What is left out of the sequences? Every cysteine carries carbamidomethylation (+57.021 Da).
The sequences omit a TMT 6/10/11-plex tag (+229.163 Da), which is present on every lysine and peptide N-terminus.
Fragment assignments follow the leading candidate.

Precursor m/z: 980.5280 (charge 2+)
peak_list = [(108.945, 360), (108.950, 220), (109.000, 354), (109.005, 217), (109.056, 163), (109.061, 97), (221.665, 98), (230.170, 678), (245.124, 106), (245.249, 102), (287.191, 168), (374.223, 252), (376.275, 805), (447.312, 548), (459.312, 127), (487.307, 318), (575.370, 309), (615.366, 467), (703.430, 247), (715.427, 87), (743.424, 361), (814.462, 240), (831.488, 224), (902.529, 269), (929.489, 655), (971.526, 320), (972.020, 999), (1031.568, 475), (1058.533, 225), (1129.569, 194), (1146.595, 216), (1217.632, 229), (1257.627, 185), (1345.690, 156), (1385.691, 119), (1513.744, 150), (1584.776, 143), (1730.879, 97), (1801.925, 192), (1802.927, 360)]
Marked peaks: y1+ +K 376.275, y2+ +A 447.312, y3+ +Q 575.370, y4+ +Q 703.430, y5+ +Q 831.488, y6+ +A 902.529, y7+ +E 1031.568, y8+ +D 1146.595, y9+ +A 1217.632, y10+ +Q 1345.690, b1+ +G 287.191, b2+ +S 374.223, b3+ +L 487.307, b4+ +Q 615.366, b5+ +Q 743.424, b6+ +A 814.462, b7+ +D 929.489, b8+ +E 1058.533, b9+ +A 1129.569, b10+ +Q 1257.627, b11+ +Q 1385.691, b12+ +Q 1513.744, b13+ +A 1584.776, a3+ 459.312, a5+ 715.427, p-H2O++ 971.526, p-NH3++ 972.020, cleaved tag 230.170
Rank 1: GSLQQADEAQQQAK
Chance of being right: 99%
Modifications: only the fixed ones
Formula: C76[13C]8H140N22[15N]2O29
Precursor mass error: -0.6 ppm
Matched intensity: 79%
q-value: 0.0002
Measured neutral mass: 1959.041 Da
Stretches of unproven order: none

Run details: Organism of origin: Oceanidesulfovibrio marinus. The sample: run type: fraction series; strain: CS1; material: cells. Digestion: trypsin. Fragmentation: HCD; instrument: Q Exactive Plus.